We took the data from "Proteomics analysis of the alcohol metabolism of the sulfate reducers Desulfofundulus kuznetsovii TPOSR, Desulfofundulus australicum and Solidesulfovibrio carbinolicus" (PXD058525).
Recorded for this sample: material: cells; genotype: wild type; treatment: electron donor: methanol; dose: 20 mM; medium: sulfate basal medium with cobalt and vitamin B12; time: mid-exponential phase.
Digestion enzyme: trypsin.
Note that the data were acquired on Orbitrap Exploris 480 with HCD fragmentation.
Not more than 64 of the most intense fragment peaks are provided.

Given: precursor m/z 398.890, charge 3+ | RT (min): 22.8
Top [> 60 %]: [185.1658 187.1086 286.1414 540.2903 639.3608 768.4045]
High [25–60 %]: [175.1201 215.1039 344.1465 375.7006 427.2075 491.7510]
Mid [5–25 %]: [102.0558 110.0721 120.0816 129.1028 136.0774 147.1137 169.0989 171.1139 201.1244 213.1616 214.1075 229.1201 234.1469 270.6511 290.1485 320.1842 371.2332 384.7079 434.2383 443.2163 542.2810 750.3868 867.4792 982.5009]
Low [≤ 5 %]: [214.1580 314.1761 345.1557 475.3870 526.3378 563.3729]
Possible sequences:
  LVDVEVLHDR | almost certain
Share of listed intensity explained: 85% | Backbone bonds with an ion: 8 of 9 | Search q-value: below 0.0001 | From protein: PSP1 C-terminal domain-containing protein (C3Y92_16450, A0A4P6HPN9) | Order not shown by the fragments: L1-V2
Explained peaks: imm. E (102.0558), imm. H (110.0721), y1 (175.1201), a2 (185.1658), int VD-CO (187.1086), int VE-CO (201.1244), b2 (213.1616), y3^2+ (214.1075), int VD (215.1039), int VE (229.1201), y4^2+ (270.6511), y2 (290.1485), y5^2+ (320.1842), int DVE (344.1465), y6-H2O^2+ (375.7006), y6^2+ (384.7079), y3 (427.2075), y7^2+ (434.2383), int VDVE (443.2163), y8^2+ (491.7510), y4 (540.2903), y5 (639.3608), y6-H2O (750.3868), y6 (768.4045), y7 (867.4792), y8 (982.5009)